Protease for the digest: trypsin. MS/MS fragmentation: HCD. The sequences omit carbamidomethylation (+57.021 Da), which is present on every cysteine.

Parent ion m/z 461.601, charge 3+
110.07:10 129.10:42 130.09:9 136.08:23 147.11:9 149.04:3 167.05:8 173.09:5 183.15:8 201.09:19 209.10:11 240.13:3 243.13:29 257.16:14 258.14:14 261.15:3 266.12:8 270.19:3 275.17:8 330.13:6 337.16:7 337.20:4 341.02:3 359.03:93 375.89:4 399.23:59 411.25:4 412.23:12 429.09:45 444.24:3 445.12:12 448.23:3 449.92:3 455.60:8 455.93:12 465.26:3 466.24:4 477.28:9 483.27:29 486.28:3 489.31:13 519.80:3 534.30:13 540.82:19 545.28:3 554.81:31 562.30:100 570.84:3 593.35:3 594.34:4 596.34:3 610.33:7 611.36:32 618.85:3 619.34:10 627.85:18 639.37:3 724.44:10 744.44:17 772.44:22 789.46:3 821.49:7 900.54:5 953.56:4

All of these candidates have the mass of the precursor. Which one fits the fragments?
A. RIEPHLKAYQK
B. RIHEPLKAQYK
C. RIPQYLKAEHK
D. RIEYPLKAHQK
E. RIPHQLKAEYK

D - RIEYPLKAHQK. Counting the matched b and y ions gives 6 for A, 3 for B, 3 for C, 16 for D and 3 for E.

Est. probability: 99%
Interpreted peaks:
y1	147.11
y2	275.17
y3	412.23
y4	483.27
y5	611.36
y6	724.44
y7	821.49
y7++	411.25
b2	270.19
b3	399.23
b4	562.30
b6	772.44
b7	900.54
b8++	486.28
b9++	554.81
b10++	618.85
y1-H2O	129.10
y1-NH3	130.09
y2-H2O	257.16
y2-NH3	258.14
y4-H2O	465.26
y4-NH3	466.24
y5-NH3	594.34
b4-NH3	545.28
b8-H2O	953.56
b8-H2O++	477.28
b10-NH3++	610.33
a4	534.30
a6	744.44
precursor-H2O+++	455.60
precursor-NH3+++	455.93
internal AH	209.10
internal IE	243.13
internal HQ	266.12
internal AHQ	337.16
internal KAH	337.20
imm H	110.07
imm Y	136.08